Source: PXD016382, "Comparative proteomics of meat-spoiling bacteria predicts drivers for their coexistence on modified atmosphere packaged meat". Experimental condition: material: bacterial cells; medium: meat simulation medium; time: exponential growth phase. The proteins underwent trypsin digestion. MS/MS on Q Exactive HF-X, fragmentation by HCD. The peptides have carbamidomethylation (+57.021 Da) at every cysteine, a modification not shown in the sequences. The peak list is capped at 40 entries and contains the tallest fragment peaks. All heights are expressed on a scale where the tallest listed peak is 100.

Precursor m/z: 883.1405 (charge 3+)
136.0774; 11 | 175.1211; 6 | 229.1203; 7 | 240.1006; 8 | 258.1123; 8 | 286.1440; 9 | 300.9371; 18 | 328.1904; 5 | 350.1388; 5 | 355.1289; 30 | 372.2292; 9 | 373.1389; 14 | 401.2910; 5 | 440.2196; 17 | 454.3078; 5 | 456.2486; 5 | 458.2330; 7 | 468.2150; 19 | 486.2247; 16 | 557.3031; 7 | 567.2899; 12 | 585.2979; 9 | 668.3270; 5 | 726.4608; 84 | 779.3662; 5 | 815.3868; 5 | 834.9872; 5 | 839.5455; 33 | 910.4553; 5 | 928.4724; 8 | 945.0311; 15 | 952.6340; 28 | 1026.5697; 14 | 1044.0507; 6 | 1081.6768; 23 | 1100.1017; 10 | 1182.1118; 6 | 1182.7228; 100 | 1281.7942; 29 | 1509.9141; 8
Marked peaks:
y15++ 834.99
y17++ +GY 945.03
y18++ +Y 1026.57
y19++ +F 1100.10
b3 +VGE 286.14
imm. Y 136.08
Matches: {"VGEYFYGYGDTTRLPEVVVELLK": "toss-up"}